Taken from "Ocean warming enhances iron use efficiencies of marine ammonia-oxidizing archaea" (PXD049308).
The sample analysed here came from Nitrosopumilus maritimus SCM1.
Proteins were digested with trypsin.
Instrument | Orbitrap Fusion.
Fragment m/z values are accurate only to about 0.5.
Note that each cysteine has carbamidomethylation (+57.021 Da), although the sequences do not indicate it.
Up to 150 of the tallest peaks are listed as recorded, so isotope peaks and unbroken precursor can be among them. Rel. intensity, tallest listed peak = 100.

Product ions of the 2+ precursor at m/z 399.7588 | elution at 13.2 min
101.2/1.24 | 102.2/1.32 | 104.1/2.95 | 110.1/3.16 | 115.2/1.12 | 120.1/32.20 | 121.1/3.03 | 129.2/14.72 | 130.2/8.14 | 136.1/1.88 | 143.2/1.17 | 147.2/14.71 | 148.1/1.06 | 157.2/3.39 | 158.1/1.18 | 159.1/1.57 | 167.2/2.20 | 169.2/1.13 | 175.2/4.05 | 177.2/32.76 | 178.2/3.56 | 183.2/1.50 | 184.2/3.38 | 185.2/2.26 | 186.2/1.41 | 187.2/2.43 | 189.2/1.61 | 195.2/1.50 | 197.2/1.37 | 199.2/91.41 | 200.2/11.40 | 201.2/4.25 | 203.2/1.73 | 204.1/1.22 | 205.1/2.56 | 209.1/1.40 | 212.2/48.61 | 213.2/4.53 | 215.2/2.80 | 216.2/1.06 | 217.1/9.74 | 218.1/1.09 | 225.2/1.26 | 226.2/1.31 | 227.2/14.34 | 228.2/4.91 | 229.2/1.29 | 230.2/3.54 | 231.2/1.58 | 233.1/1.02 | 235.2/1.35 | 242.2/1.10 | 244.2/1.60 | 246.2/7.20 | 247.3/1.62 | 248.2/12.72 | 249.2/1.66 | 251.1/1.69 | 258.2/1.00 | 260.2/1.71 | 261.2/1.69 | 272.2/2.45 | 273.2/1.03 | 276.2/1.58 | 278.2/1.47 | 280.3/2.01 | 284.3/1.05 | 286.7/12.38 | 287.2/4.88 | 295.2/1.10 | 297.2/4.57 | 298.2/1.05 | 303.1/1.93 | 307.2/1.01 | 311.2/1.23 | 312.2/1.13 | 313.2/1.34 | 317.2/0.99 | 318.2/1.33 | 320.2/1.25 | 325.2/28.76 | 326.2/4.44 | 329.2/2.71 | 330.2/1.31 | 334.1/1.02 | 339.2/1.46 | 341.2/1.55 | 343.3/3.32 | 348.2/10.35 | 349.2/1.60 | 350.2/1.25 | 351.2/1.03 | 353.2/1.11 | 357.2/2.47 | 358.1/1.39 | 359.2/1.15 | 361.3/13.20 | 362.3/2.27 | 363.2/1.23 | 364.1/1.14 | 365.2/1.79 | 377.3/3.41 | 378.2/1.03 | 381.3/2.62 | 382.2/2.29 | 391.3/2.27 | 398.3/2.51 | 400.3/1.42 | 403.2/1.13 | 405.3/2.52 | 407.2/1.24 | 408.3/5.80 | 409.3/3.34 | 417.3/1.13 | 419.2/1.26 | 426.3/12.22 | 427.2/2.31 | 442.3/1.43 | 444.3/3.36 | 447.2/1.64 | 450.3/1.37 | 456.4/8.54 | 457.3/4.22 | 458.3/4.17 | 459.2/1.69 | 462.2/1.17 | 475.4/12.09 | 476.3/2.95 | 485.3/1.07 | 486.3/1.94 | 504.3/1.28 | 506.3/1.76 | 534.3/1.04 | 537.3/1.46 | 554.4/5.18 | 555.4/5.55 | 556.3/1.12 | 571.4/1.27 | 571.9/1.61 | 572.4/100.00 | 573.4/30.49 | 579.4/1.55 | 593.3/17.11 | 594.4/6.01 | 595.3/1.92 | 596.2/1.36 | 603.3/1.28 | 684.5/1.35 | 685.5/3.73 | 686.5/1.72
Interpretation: IIPNITK
Match probability: 99%
Competing matches: none in contention
Mods: none; Formula: C37H67N9O10; Calculated mass: 797.5011 Da; Intensity explained: 43%; Cleavages seen: 6 of 6; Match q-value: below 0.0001; Measured neutral mass: 797.503 Da; Stretches of unproven order: none
Peak identities:
129.2: y1-H2O
147.2: y1
199.2: a2
227.2: b2
230.2: y2-H2O
248.2: y2
286.7: y5++
361.3: y3
362.3: y3 iso1
475.4: y4
476.3: y4 iso1
554.4: y5-H2O
555.4: y5-NH3
556.3: y5-NH3 iso1
572.4: y5
573.4: y5 iso1
685.5: y6
686.5: y6 iso1